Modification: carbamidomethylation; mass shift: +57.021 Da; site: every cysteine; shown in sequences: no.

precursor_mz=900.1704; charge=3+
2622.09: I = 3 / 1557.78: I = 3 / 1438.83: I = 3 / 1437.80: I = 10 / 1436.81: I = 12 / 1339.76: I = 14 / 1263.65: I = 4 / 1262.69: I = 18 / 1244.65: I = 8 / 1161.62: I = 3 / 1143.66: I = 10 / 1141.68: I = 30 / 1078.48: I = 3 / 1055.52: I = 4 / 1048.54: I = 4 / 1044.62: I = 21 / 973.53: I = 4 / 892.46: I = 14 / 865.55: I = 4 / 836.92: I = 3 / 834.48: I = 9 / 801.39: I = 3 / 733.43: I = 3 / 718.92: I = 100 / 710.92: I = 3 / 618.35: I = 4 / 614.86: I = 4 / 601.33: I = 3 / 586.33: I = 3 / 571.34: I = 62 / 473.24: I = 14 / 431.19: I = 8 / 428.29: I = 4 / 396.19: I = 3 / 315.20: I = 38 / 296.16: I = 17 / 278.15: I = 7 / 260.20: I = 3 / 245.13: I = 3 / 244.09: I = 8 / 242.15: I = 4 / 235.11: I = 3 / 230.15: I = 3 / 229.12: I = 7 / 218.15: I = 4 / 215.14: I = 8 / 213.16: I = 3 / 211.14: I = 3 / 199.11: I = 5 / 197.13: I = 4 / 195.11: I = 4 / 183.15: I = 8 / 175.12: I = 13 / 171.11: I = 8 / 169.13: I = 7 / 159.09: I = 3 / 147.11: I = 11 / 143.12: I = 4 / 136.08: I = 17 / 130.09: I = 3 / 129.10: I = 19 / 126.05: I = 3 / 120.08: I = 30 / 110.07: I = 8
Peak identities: F immonium at 120.08, int TP-28 at 171.11, y1 at 175.12, int PI-28 at 183.15, int PP at 195.11, int LT-18 at 197.13, int TP at 199.11, int PI at 211.14, int LT at 215.14, b2 at 230.15, int IQ at 242.15, int TPP-18 at 278.15, int TPP at 296.16, int FPGE at 431.19, y10^2+ at 571.34, b5-17 at 601.33, b5 at 618.35, y13^2+ at 718.92, y6 at 733.43, y7 at 834.48, y9 at 1044.62, b9 at 1048.54, y10 at 1141.68, b10 at 1161.62, b11-18 at 1244.65, b11 at 1262.69, y12 at 1339.76, y13 at 1436.81
ID: TKIQFPGEFLTPPTPPITFLANIR
Posterior probability: 90%
Molecular formula: C129H200N30O33
Monoisotopic mass: 2697.4894 Da
Error: -0.0 ppm
Cleavages seen: 11 of 23
Observed mass: 2697.489 Da

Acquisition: The material is from Homo sapiens. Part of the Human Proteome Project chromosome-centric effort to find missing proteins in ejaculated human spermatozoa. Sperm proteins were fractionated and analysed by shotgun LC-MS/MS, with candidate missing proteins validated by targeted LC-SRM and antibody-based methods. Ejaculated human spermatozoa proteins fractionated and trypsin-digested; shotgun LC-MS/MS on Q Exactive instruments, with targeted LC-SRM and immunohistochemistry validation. Experimental condition: material: ejaculated spermatozoa. Proteins were digested with trypsin. MS2 fragmentation method: HCD.